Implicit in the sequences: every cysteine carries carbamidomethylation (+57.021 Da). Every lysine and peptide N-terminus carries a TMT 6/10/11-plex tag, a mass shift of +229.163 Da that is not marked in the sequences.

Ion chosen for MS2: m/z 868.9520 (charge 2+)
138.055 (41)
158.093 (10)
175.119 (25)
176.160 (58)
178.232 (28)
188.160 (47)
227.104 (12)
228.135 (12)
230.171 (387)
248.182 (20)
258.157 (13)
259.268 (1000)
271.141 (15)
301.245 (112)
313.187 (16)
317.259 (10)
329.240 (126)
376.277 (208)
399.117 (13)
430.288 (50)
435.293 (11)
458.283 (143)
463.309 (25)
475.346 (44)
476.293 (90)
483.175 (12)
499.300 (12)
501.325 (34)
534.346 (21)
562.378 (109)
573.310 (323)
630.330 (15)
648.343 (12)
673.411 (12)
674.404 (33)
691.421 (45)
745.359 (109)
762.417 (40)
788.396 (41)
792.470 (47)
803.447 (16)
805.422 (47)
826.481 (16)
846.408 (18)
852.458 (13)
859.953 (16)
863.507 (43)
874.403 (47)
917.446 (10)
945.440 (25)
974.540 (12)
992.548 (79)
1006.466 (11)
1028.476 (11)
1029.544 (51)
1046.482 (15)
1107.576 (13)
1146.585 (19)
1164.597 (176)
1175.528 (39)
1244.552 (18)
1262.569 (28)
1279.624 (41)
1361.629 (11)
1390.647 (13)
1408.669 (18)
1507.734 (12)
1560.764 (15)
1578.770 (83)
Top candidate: VEN[Deamidated]GN[Deamidated]EATESVK, almost certain
Modified residues: deamidation on N3 and deamidation on N5
Theoretical neutral mass: 1735.8882 Da
Precursor mass error: +0.7 ppm
Intensity explained: 55%
Protein: Glyoxal reductase (yvgN, O32210)
Position in protein: 27-38
Matched peaks: {"cleaved tag": 230.17, "a1": 301.25, "b1": 329.24, "y1": 376.28, "a2": 430.29, "b2": 458.28, "y2": 475.35, "y3": 562.38, "b3": 573.31, "b4": 630.33, "y4-H2O": 673.41, "y4": 691.42, "b5": 745.36, "y5": 792.47, "a6": 846.41, "parent-H2O^2+": 859.95, "y6": 863.51, "b6": 874.40, "a7": 917.45, "b7": 945.44, "y7-H2O": 974.54, "y7": 992.55, "b8-H2O": 1028.48, "b8": 1046.48, "y8": 1107.58, "y9-H2O": 1146.59, "y9": 1164.60, "b9": 1175.53, "b10-H2O": 1244.55, "b10": 1262.57, "y10": 1279.62, "b11": 1361.63, "y11-H2O": 1390.65, "y11": 1408.67}

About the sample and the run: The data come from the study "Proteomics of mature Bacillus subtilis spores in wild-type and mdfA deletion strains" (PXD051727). organism=Bacillus subtilis PY79. Conditions of this sample: strain: PY79; material: mature spores; extract: high pH reversed-phase peptide fraction; fraction: 1. Proteolysis was carried out with trypsin. The peptides were measured on Orbitrap Fusion.